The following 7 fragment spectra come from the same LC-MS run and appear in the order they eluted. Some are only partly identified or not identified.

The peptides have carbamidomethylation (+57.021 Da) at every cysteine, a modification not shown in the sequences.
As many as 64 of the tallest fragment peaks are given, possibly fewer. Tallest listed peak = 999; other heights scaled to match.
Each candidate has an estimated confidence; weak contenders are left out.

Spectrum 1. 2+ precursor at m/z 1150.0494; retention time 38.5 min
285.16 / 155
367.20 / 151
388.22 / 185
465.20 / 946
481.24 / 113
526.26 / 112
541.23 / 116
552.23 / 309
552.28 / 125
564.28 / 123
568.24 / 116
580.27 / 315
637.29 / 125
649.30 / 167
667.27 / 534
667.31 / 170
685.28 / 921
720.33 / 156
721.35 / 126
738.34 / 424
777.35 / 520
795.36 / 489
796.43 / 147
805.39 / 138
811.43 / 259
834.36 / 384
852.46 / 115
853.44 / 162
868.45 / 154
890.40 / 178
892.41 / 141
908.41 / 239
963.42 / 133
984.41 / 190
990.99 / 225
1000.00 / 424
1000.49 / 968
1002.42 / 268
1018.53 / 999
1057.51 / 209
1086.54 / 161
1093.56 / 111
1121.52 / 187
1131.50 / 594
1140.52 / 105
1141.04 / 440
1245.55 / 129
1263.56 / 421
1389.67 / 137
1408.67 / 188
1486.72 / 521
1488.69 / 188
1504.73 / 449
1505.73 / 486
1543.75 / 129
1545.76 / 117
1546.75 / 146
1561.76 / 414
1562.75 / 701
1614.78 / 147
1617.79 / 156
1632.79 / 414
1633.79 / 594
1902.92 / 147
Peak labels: 285.16 = internal-QGV; 367.20 = internal-PP[Oxidation]GV; 552.28 = internal-P[Oxidation]GPQGV; 568.24 = b7; 649.30 = b8-H2O; 667.31 = b8; 720.33 = b9-H2O; 738.34 = b9; 777.35 = b10-H2O; 795.36 = b10; 811.43 = y8; 868.45 = y9; 892.41 = b11; 990.99 = y23-H2O²⁺; 1000.00 = y23²⁺; 1000.49 = y23²⁺ 13C; 1093.56 = y12; 1141.04 = precursor-H2O²⁺; 1245.55 = b16-H2O; 1263.56 = b16; 1389.67 = y16-H2O; 1486.72 = y17-H2O; 1504.73 = y17; 1505.73 = y17 13C; 1543.75 = y18-H2O; 1561.76 = y18; 1562.75 = y18 13C; 1614.78 = y19-H2O; 1632.79 = y19; 1633.79 = y19 13C
Shortlist:
- GEGGPP[Oxidation]GVAGPP[Oxidation]GGSGPAGP[Oxidation]P[Oxidation]GPQGVK (speculative)
- GEGGPP[Oxidation]GVAGPP[Oxidation]GGSGPAGPP[Oxidation]GP[Oxidation]QGVK (speculative)

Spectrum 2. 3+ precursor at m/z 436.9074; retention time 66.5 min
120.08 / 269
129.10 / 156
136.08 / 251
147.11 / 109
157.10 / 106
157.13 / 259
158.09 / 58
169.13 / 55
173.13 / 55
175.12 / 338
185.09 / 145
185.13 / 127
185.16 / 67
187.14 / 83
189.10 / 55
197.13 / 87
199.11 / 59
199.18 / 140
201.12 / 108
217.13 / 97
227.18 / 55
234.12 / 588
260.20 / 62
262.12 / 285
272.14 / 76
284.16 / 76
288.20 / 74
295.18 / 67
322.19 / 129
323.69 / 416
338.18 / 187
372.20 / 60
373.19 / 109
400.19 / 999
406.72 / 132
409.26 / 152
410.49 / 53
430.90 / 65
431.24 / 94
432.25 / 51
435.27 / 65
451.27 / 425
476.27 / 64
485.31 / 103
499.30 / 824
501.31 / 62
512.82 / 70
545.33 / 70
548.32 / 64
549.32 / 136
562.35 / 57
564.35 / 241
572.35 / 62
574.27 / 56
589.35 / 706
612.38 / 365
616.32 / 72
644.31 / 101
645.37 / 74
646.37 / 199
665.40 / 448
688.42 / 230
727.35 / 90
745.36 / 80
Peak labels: 120.08 = Imm-F; 136.08 = Imm-Y; 158.09 = y1-NH3; 175.12 = y1; 272.14 = b2; 338.18 = y2; 372.20 = a3; 373.19 = b6²⁺; 400.19 = b3; 430.90 = precursor-H2O³⁺; 431.24 = precursor-H2O³⁺ 13C; 451.27 = y3; 564.35 = y4; 616.32 = a5; 644.31 = b5; 665.40 = y5; 727.35 = b6-H2O; 745.36 = b6
Shortlist:
- RDQPFTILYR (firm)
Chemical formula: C60H93N17O16
Error: +1.3 ppm
Peptide ends: one end was not made by the enzyme
Residues the ladder does not order: R1-D2, P4-F5

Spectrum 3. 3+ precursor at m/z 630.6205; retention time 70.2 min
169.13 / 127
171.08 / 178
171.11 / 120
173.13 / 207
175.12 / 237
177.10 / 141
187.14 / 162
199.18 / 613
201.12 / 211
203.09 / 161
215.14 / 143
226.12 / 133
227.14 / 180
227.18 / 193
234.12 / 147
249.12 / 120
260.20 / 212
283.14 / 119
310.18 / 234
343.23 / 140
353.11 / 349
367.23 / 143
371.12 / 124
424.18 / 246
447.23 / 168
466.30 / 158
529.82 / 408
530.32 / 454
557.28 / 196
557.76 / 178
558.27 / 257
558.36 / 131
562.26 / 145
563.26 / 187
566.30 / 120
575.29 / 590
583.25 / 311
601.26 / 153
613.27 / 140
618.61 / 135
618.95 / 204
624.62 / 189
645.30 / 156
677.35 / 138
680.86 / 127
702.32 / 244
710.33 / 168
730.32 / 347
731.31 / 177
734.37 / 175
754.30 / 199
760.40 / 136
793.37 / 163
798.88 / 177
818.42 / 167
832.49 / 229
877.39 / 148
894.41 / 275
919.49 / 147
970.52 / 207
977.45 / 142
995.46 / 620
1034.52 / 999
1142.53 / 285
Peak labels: 310.18 = y2; 371.12 = b4-NH3; 447.23 = y3; 557.28 = y4-H2O; 558.27 = y4-NH3; 575.29 = y4; 583.25 = b6-H2O; 601.26 = b6; 624.62 = precursor-H2O³⁺; 645.30 = y9²⁺; 702.32 = y10²⁺; 730.32 = b7-H2O; 731.31 = b7-NH3; 793.37 = y5; 877.39 = b8-H2O; 894.41 = y6; 977.45 = y7-H2O; 995.46 = y7; 1142.53 = y8
Shortlist:
- QDGSVNFFTTW[Dioxidation]QHYK (good)
Chemical formula: C86H116N22O27
Error: +0.9 ppm
Residues the ladder does not order: Q1-V5, Y14-K15

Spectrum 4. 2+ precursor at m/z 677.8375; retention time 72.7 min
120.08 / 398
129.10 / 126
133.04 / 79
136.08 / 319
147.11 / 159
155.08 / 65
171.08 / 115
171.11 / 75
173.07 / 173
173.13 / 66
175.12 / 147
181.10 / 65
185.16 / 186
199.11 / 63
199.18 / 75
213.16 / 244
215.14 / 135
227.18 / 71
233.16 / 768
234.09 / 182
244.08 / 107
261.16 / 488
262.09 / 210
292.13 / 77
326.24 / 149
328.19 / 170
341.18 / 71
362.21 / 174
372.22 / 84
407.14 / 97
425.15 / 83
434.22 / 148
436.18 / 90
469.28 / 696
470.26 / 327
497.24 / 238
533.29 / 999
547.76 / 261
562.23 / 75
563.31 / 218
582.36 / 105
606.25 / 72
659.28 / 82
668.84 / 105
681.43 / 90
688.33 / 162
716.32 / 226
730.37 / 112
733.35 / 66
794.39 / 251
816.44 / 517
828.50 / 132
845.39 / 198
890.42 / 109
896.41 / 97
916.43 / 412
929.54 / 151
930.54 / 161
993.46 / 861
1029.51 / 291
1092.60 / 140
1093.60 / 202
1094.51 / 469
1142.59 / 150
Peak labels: none made
Shortlist: no reliable match

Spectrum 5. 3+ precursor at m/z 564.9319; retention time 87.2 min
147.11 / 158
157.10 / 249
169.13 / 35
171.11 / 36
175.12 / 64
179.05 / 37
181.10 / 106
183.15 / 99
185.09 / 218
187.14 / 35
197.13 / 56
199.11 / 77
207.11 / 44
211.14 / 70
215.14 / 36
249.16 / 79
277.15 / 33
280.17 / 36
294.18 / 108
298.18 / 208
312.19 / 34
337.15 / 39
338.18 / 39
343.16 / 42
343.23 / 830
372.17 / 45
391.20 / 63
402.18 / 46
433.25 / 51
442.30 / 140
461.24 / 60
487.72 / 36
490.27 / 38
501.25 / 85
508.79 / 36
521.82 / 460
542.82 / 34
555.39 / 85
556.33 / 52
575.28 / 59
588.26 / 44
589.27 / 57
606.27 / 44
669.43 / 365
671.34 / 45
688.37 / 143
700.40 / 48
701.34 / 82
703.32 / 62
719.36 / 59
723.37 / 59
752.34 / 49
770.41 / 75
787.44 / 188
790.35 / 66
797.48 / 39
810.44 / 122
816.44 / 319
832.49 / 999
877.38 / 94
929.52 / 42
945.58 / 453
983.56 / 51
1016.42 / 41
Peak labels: 175.12 = y1; 207.11 = a2; 338.18 = y2; 372.17 = b3; 487.72 = y7²⁺; 501.25 = y3; 588.26 = b5-H2O; 606.27 = b5; 701.34 = b6-H2O; 703.32 = y4; 719.36 = b6; 790.35 = y5; 877.38 = y6
Shortlist:
- SFHFSLPSSW[Oxidation]YYR (tentative)

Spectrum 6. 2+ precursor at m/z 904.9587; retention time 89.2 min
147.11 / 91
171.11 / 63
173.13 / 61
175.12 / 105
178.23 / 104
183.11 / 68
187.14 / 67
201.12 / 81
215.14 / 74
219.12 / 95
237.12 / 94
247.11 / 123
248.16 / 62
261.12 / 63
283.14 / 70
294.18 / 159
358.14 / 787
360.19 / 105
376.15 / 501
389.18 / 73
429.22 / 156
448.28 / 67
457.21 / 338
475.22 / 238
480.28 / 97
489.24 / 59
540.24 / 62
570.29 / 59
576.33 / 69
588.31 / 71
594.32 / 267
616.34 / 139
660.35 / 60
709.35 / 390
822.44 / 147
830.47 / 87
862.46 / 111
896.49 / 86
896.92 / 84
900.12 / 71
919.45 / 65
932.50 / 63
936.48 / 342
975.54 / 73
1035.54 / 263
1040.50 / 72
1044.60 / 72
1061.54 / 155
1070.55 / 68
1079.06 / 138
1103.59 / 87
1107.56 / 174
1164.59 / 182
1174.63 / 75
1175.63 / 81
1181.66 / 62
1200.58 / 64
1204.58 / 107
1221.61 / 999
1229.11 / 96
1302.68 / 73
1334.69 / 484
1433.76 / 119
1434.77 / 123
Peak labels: 147.11 = y1; 171.11 = internal-LG; 201.12 = a2; 219.12 = internal-VM[Oxidation]-CO; 247.11 = internal-VM[Oxidation]; 294.18 = y2; 358.14 = b3-H2O; 360.19 = internal-M[Oxidation]VL; 376.15 = b3; 457.21 = b4-H2O; 475.22 = b4; 480.28 = y4; 570.29 = b5-H2O; 588.31 = b5; 594.32 = y5; 709.35 = y6; 822.44 = y7; 919.45 = y8-NH3; 936.48 = y8; 1035.54 = y9; 1164.59 = y10; 1204.58 = y11-NH3; 1221.61 = y11; 1334.69 = y12; 1433.76 = y13; 1434.77 = y13 13C
Shortlist:
- EVM[Oxidation]VLGEVNIN[Deamidated]NSVFK (good)
Chemical formula: C79H129N19O27S
Error: +0.1 ppm
Residues the ladder does not order: E1-M3, S13-V14

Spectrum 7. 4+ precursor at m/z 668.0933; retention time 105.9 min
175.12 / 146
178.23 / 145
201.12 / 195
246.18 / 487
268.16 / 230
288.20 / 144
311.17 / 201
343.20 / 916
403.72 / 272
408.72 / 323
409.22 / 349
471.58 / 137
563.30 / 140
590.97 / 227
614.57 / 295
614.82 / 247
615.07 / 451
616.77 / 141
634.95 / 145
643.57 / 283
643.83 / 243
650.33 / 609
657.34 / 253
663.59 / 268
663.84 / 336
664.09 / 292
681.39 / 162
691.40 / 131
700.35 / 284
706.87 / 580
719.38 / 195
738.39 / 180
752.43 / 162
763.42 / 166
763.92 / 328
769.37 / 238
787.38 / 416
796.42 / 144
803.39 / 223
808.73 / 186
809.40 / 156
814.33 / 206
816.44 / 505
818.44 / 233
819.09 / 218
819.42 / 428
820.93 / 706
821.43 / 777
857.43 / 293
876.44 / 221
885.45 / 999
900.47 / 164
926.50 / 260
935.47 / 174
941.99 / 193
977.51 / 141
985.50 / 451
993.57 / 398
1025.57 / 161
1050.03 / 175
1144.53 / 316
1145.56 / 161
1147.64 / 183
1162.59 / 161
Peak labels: 201.12 = internal-SL; 246.18 = y2; 343.20 = b3; 403.72 = y7²⁺; 471.58 = y12³⁺; 563.30 = y5; 614.57 = y21⁴⁺; 614.82 = y21⁴⁺ 13C; 615.07 = y21⁴⁺ 13C2; 650.33 = y11²⁺; 657.34 = y17³⁺; 663.59 = precursor-H2O⁴⁺; 663.84 = precursor-NH3⁴⁺; 664.09 = precursor-NH3⁴⁺ 13C; 691.40 = y6; 700.35 = b6; 706.87 = y12²⁺; 763.42 = y13²⁺; 769.37 = b7-H2O; 787.38 = b7; 808.73 = b21³⁺; 819.09 = y21³⁺; 819.42 = y21³⁺ 13C; 820.93 = y14²⁺; 821.43 = y14²⁺ 13C; 857.43 = y22³⁺; 876.44 = y15-H2O²⁺; 885.45 = y15²⁺; 900.47 = b8; 935.47 = y8; 941.99 = y16²⁺; 985.50 = y17²⁺; 1050.03 = y18²⁺; 1144.53 = b10; 1145.56 = y10-NH3; 1162.59 = y10
Shortlist:
- VDKDLQ[Deamidated]SLEDILHQVEN[Deamidated]KTSEVK (good)
Chemical formula: C114H189N29O44
Error: -0.1 ppm
Residues the ladder does not order: D4-L5, Q14-V15, T19-E21, V22-K23

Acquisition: Species sampled: Homo sapiens. The study characterizes the extracellular matrix of primary liver cancers (hepatocellular carcinoma and cholangiocarcinoma) by decellularizing tumor and adjacent liver tissue and profiling the matrix proteome, alongside mechanical testing. Tumor and adjacent non-tumor matrix scaffolds from patients were analyzed by label-free proteomics, some with repeat injections. The digesting enzyme was trypsin. The measurements used Orbitrap Fusion Lumos as the mass spectrometer and HCD for fragmentation.